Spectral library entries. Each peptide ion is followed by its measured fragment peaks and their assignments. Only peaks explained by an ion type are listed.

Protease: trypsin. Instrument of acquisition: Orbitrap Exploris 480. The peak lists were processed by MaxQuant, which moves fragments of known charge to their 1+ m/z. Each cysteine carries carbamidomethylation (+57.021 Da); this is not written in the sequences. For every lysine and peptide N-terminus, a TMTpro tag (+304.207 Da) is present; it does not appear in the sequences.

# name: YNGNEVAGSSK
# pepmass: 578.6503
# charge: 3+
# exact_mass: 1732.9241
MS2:
- 305.214 = 18 = cleaved tag
- 451.320 = 37 = y(1)
- 468.276 = 31 = b(1)
- 538.350 = 15 = y(2)
- 625.383 = 9 = y(3)
- 639.342 = 25 = b(3)
- 682.406 = 39 = y(4)
- 753.383 = 47 = b(4)
- 753.438 = 24 = y(5)
- 882.425 = 100 = b(5)
Assignment confidence: secure

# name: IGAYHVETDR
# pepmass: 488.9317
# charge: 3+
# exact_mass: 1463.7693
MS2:
- 110.071 = 100 = imm(H)
- 136.075 = 31 = imm(Y)
- 175.119 = 24 = y(1)
- 305.214 = 11 = cleaved tag
- 378.685 = 9 = y(6)^2
- 391.193 = 6 = y(3)
- 475.319 = 9 = b(2)
- 518.364 = 5 = a(3)
- 520.236 = 23 = y(4)
- 546.355 = 33 = b(3)
- 619.304 = 32 = y(5)
- 681.425 = 8 = a(4)
- 709.420 = 40 = b(4)
- 756.359 = 4 = y(6)
- 1047.483 = 21 = y(9)
Assignment confidence: secure